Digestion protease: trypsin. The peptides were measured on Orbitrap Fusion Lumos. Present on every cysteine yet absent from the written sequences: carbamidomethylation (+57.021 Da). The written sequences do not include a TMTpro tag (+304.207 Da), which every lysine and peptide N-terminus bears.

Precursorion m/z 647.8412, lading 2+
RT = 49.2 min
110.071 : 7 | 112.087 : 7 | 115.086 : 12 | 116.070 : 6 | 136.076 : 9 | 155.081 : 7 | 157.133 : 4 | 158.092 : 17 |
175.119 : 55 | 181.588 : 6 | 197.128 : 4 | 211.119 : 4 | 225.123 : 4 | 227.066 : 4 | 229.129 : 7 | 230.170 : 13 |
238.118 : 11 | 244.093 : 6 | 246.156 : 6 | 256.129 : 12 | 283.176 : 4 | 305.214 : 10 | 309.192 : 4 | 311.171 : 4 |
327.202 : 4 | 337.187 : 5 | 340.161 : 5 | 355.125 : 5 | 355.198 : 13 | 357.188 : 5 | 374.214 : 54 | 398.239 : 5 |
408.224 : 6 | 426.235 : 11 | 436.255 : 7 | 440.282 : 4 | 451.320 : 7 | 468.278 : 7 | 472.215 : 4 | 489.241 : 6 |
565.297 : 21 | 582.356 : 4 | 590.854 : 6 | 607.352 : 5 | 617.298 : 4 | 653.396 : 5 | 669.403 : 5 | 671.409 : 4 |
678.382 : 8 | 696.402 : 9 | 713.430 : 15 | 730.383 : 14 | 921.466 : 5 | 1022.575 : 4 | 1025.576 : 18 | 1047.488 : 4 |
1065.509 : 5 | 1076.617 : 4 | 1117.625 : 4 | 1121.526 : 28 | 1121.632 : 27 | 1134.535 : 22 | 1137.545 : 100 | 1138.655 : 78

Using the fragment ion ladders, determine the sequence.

Converting the precursor at m/z 647.8412 (2+) to neutral mass gives 1293.668 Da.

y series | from C-terminus | start H2O + H+ (19.018):
y1 175.119: +156.101 = R
y2 246.156: +71.037 = A
y3 374.214: +128.058 = Q
y4 489.241: +115.027 = D
y5 617.298: +128.057 = Q
y6 730.383: +113.085 = L/I
Last y -> MH+ (whole peptide): 564.29 = a gap, perhaps E + M, after taking off the terminal +304.21

b series, N-terminal end first, starting from the mass of a proton (1.007):
b1 436.255: +435.248 = M with the terminal +304.21
b2 565.297: +129.042 = E
b3 678.382: +113.085 = L/I
b5 921.466: +243.084 = a gap, perhaps D + Q, or E + N, or G + W
Subtract the last b ion from the whole peptide (MH+, less water): 355.20 = a gap that this step does not resolve

It matches MELQDQAR, which is 1293.667 Da by calculation. The steps do not tell L from I, so the letters chosen there are not shown by the ladders.

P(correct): 99%
Annotated peaks: 175.12: y1 +R | 246.16: y2 +A | 374.21: y3 +Q | 489.24: y4 +D | 617.30: y5 +Q | 730.38: y6 +L | 436.26: b1 +M | 565.30: b2 +E | 678.38: b3 +L | 921.47: b5 +QD | 158.09: y1-NH3 | 229.13: y2-NH3 | 357.19: y3-NH3 | 472.22: y4-NH3 | 112.09: imm. R-NH3 | 305.21: cleaved tag